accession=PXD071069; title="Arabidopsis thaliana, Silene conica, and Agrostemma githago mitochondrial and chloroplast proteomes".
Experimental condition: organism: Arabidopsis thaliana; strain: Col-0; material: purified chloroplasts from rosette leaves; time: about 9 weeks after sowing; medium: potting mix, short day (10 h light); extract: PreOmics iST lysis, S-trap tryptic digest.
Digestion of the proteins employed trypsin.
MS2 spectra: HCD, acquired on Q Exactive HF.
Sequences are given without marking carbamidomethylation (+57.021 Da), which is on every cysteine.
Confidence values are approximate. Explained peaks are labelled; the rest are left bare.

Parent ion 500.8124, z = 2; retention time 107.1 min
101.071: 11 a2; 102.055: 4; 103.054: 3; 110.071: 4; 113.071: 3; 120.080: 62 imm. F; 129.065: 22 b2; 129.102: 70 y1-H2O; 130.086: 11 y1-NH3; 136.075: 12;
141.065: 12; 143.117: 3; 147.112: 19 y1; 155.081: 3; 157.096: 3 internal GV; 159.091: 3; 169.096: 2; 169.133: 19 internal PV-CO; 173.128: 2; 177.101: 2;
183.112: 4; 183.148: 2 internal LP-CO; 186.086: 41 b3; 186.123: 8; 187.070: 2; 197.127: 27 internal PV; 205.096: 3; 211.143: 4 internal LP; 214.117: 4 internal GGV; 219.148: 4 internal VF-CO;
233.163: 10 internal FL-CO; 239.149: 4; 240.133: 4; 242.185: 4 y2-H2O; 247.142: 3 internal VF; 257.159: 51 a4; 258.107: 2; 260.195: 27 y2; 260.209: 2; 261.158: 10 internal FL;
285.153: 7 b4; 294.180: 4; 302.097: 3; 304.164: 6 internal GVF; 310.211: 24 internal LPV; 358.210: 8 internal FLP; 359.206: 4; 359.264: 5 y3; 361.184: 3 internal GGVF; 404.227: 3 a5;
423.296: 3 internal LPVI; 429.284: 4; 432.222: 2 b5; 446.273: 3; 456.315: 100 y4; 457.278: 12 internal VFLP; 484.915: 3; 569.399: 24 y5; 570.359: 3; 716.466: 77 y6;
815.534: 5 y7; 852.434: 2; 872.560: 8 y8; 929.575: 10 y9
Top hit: AGGVFLPVIK
Estimated confidence: 0.99
Chemical formula: C49H81N11O11
Error: -1.5 ppm
Share of listed intensity explained: 87%
Cleavages seen: 9 of 9
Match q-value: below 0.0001
Precursor neutral mass: 999.610 Da
Order not fixed by the main ion series: none